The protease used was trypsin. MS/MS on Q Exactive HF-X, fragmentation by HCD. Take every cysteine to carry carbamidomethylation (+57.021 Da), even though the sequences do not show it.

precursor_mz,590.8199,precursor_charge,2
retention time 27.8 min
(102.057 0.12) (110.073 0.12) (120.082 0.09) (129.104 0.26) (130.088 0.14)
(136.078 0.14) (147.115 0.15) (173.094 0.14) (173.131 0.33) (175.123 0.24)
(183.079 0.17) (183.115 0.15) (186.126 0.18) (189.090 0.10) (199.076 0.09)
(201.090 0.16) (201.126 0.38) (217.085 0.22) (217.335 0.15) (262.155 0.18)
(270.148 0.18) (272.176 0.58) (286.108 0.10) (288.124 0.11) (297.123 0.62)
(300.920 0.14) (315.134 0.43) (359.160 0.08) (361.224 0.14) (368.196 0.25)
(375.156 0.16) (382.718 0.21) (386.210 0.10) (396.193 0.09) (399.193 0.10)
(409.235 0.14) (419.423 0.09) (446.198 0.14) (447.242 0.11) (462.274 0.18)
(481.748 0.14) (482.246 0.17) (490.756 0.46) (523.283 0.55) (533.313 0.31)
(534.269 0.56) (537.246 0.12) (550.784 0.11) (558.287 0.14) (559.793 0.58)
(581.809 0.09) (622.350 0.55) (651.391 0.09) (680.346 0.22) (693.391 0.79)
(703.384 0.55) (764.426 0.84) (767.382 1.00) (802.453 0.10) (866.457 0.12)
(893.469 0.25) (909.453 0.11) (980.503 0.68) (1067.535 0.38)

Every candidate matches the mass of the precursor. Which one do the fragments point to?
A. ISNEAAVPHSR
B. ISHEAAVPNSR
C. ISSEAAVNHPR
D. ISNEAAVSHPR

C, sequence ISSEAAVNHPR.

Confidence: 90%
Assigned peaks:
m/z 175.12: y1+
m/z 272.18: y2+
m/z 409.24: y3+
m/z 523.28: y4+
m/z 622.35: y5+
m/z 693.39: y6+
m/z 764.43: y7+
m/z 382.72: y7++
m/z 893.47: y8+
m/z 447.24: y8++
m/z 980.50: y9+
m/z 490.76: y9++
m/z 1067.54: y10+
m/z 534.27: y10++
m/z 201.13: b2+
m/z 909.45: b9+
m/z 481.75: y9-H2O++
m/z 482.25: y9-NH3++
m/z 183.12: b2-H2O+
m/z 270.15: b3-H2O+
m/z 399.19: b4-H2O+
m/z 173.13: a2+
m/z 581.81: prec-H2O++
m/z 173.09: int(EA-CO)
m/z 183.08: int(EA-H2O)
m/z 189.09: int(SE-CO)
m/z 199.08: int(SE-H2O)
m/z 201.09: int(EA)
m/z 217.09: int(SE)
m/z 288.12: int(SEA)
m/z 359.16: int(SEAA)
m/z 375.16: int(SSEA)
m/z 102.06: Imm-E
m/z 110.07: Imm-H